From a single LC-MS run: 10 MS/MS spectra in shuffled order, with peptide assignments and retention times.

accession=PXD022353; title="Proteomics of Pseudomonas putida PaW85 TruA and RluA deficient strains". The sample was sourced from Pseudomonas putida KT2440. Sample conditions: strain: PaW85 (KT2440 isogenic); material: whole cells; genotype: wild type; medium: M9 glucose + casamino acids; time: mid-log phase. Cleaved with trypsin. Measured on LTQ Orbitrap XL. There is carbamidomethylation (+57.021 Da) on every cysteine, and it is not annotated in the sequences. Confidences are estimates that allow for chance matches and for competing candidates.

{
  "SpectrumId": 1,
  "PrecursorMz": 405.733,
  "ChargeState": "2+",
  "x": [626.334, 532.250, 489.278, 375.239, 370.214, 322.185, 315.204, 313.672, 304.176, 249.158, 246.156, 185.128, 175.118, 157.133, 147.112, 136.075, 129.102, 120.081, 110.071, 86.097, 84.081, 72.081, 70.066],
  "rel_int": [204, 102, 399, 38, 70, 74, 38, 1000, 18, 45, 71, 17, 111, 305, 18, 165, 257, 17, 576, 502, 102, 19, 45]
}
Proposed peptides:
* ALHNLSR: 0.98
Fragment matches: 313.672 = y5^2+, 110.071 = imm H, 86.097 = imm L/I, 489.278 = y4, 157.133 = a2, 626.334 = y5, 175.118 = y1, 322.185 = b3, 370.214 = y6^2+, 375.239 = y3, 304.176 = b3-H2O, 185.128 = b2
RT (min): 34.0

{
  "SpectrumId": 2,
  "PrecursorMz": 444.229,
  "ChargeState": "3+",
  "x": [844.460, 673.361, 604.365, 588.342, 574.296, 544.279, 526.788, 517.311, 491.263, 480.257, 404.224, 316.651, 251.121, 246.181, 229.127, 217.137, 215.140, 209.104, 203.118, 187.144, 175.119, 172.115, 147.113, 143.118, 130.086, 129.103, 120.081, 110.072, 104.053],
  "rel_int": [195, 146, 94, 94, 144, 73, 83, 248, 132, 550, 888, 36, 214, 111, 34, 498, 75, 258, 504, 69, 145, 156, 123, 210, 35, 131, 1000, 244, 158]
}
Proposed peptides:
* FMAHQQAISAAR: 0.99
Fragment matches: 120.081 = imm F, 404.224 = y4, 209.104 = internal-AH, 517.311 = y5, 110.072 = imm H, 251.121 = a2, 844.460 = y8, 104.053 = imm M, 175.119 = y1, 491.263 = y9^2+, 588.342 = y6, 526.788 = y10^2+, 229.127 = y2-NH3
RT (min): 55.9

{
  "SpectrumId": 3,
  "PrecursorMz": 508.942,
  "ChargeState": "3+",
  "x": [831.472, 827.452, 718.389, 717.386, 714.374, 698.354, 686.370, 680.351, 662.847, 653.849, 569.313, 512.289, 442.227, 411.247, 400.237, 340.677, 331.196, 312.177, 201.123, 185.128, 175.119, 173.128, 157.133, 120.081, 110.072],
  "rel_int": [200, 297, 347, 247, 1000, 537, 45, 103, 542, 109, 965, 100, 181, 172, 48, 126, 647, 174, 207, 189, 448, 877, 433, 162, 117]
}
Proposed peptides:
* SLLRDEIEGTVHR: 0.99
Fragment matches: 714.374 = b6, 569.313 = y5, 173.128 = a2, 662.847 = y11^2+, 698.354 = y6, 175.119 = y1, 827.452 = b7, 201.123 = b2, 312.177 = y2, 411.247 = y3, 340.677 = y6-H2O^2+, 110.072 = imm H, 653.849 = y11-H2O^2+, 680.351 = y6-H2O, 512.289 = y4
RT (min): 109.6

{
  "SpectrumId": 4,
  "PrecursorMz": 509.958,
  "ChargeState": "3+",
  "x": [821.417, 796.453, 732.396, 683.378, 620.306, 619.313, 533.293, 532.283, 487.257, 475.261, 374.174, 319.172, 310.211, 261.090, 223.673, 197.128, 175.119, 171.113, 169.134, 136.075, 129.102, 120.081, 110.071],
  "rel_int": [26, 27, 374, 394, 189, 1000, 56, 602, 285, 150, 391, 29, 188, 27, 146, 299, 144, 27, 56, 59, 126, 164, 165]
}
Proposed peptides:
* MELIPVILSGGVGSR: 0.99
Fragment matches: 619.313 = y7, 532.283 = y6, 683.378 = b6, 374.174 = b3, 732.396 = y8, 197.128 = internal-PV, 487.257 = b4, 310.211 = internal-IPV, 475.261 = y5, 175.119 = y1, 169.134 = internal-PV-CO, 319.172 = y3, 261.090 = b2
RT (min): 216.1

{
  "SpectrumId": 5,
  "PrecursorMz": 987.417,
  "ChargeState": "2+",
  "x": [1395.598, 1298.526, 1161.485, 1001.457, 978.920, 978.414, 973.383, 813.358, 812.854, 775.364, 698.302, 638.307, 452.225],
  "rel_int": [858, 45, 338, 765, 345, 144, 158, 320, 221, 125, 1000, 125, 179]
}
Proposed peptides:
* FSDTQPHCPEHWGGYR: 0.99
Fragment matches: 698.302 = y11^2+, 1395.598 = y11, 1001.457 = y8, 978.920 = precursor-NH3^2+, 1161.485 = y9, 813.358 = b7, 812.854 = y13^2+, 452.225 = y4, 973.383 = b8, 978.414 = precursor-H2O^2+, 638.307 = y5, 775.364 = y6
RT (min): 83.7

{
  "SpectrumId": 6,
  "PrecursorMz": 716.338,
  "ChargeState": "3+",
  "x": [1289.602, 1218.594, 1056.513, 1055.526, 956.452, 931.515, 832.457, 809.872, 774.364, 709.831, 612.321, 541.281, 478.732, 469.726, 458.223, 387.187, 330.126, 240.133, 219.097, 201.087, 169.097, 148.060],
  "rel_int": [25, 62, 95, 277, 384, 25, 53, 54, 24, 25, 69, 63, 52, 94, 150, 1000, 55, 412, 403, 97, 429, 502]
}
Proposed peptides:
* GRNNVAGGTEVYAEEAAAPAAE: 0.99
Fragment matches: 387.187 = y4, 148.060 = y1, 169.097 = internal-AP, 240.133 = internal-AAP, 219.097 = y2, 956.452 = b10, 1055.526 = b11, 458.223 = y5, 201.087 = y2-H2O, 469.726 = b10-H2O^2+, 612.321 = b6, 541.281 = b5, 1218.594 = b12, 330.126 = internal-AEE, 809.872 = b16^2+, 478.732 = b10^2+, 1289.602 = b13, 709.831 = b14^2+, 774.364 = b15^2+
RT (min): 106.2

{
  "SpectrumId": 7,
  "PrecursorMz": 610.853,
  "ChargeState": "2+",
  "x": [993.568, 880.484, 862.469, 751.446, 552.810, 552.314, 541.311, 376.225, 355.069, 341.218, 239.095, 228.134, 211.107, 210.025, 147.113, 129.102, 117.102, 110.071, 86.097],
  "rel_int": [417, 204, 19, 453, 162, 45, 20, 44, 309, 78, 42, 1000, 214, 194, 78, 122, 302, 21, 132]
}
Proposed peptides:
* VQIEPLHASVK: 0.99
Fragment matches: 228.134 = b2, 751.446 = y7, 993.568 = y9, 211.107 = b2-NH3, 880.484 = y8, 552.810 = y10-NH3^2+, 86.097 = imm L/I, 129.102 = y1-H2O, 341.218 = b3, 147.113 = y1, 552.314 = y10-H2O^2+, 376.225 = y7^2+, 110.071 = imm H, 541.311 = y5, 862.469 = y8-H2O
RT (min): 82.2

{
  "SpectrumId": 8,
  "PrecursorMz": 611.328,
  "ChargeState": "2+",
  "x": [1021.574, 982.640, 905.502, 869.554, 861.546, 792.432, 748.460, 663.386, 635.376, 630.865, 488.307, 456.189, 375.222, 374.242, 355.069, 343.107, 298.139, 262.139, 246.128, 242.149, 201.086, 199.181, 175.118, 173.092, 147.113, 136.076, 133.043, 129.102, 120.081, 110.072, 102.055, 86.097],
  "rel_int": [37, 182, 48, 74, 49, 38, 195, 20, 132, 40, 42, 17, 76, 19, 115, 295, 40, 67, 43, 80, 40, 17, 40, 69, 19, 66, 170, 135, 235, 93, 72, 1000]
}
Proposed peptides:
* EACILFLLDK: 0.99
Fragment matches: 86.097 = imm L/I, 343.107 = b3-H2O, 120.081 = imm F, 748.460 = y6, 133.043 = imm C(cam), 129.102 = y1-H2O, 635.376 = y5, 375.222 = y3, 102.055 = a1, 173.092 = a2, 262.139 = y2, 861.546 = y7, 488.307 = y4, 201.086 = b2, 1021.574 = y8, 374.242 = internal-ILF, 147.113 = y1, 456.189 = b4-H2O
RT (min): 212.6

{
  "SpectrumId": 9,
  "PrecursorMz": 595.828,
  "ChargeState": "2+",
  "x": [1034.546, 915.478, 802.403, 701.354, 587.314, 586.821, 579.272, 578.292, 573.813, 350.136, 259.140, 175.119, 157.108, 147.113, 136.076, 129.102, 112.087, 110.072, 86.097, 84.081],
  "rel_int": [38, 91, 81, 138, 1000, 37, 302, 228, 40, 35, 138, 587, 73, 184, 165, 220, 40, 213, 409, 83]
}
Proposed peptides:
* RAGSSLETITR: 0.99
Fragment matches: 587.314 = precursor-NH3^2+, 175.119 = y1, 86.097 = imm L/I, 701.354 = b7, 259.140 = y2-NH3, 915.478 = b9, 802.403 = b8, 157.108 = y1-H2O, 112.087 = imm R-NH3, 1034.546 = y10, 586.821 = precursor-H2O^2+
RT (min): 57.1

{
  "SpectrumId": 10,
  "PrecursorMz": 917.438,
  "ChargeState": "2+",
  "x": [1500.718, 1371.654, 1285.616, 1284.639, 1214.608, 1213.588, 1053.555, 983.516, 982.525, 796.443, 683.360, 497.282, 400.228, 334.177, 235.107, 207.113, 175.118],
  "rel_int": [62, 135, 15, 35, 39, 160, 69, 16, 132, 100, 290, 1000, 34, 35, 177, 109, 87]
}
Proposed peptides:
* SFVESACAWIWPPQR: 0.99
Fragment matches: 497.282 = y4, 683.360 = y5, 235.107 = b2, 1213.588 = y9, 1371.654 = y11, 982.525 = y7, 207.113 = a2, 796.443 = y6, 175.118 = y1, 1053.555 = y8, 1500.718 = y12, 1284.639 = y10, 334.177 = b3, 400.228 = y3
RT (min): 209.2